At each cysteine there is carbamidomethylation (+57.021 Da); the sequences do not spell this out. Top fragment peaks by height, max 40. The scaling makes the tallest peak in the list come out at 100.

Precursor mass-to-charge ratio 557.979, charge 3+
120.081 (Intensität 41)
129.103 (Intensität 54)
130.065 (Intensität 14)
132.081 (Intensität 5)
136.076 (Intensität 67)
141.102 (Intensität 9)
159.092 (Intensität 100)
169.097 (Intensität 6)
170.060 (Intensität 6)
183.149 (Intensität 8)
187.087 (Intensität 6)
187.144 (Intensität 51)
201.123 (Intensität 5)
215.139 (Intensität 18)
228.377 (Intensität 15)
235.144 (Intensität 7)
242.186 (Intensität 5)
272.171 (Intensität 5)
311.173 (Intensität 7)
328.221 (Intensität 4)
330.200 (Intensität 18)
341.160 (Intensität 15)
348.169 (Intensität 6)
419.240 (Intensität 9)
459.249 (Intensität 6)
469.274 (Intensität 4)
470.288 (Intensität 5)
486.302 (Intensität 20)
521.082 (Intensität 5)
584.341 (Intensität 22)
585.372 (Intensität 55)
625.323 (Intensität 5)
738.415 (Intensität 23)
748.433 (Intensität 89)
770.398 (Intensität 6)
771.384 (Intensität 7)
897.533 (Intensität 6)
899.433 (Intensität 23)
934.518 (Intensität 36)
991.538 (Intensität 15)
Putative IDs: {"IKLDNPGWYVRPTL": "near certain"}
Modifications: none; Calculated monoisotopic mass: 1670.9144 Da; Backbone bonds with an ion: 8 of 13; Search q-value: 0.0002; Taxon: Caulobacter vibrioides
Ion assignments: 136.08 [immonium Y], 159.09 [immonium W], 215.14 [y2-H2O], 235.14 [y4-NH3^2], 242.19 [b2], 330.20 [y3], 341.16 [internal PGW], 419.24 [internal YVR], 459.25 [y7-NH3^2], 469.27 [y4-NH3], 486.30 [y4], 584.34 [b5], 585.37 [y5], 738.42 [b7], 748.43 [y6], 934.52 [y7], 991.54 [y8]

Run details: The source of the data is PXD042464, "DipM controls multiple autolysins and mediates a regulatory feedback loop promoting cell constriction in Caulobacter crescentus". This one is from Caulobacter vibrioides. Conditions of this sample: strain: NA1000 derivative; material: cells; extract: anti-FLAG co-immunoprecipitation after formaldehyde crosslinking. Cleaved with trypsin. Which instrument and fragmentation? Q Exactive Plus and HCD.